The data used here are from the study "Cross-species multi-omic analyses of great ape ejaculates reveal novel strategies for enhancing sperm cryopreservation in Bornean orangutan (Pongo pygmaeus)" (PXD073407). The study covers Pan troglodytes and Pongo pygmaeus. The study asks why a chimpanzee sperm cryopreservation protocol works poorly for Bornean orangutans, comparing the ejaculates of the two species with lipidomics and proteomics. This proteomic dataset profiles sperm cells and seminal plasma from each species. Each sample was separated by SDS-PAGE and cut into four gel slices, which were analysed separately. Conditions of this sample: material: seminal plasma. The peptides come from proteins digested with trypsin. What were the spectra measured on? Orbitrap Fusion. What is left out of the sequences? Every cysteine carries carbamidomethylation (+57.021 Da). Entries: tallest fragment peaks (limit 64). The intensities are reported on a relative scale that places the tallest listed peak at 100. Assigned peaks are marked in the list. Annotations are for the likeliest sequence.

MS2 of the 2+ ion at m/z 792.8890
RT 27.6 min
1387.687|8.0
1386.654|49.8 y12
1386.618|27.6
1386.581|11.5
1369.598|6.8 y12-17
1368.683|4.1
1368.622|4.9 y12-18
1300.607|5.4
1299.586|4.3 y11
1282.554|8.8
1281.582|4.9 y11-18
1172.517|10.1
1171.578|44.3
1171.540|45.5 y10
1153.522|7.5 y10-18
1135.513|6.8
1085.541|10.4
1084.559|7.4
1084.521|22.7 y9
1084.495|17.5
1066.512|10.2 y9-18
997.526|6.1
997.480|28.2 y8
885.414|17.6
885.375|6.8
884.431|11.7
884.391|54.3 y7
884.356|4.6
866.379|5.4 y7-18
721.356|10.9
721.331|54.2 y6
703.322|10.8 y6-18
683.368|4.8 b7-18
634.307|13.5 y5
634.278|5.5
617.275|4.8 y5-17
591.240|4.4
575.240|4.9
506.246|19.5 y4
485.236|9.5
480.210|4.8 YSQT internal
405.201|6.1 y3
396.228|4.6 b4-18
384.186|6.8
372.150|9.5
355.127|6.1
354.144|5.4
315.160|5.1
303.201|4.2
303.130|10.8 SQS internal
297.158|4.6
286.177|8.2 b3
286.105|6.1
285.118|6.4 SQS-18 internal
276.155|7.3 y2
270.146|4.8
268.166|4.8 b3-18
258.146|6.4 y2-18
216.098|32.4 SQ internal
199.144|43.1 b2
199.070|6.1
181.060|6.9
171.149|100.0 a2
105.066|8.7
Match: VVSQSSIYSQTEEK
Certainty: secure
Chemical formula: C67H109N17O27
Precursor error: -2.8 ppm
Explained intensity: 65%
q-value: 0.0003
From protein: Semenogelin I isoform a preproprotein (SEMG1, A4K2P2)
Residues: 428-441
Protein's organism: Pan troglodytes
Measured neutral mass: 1583.763 Da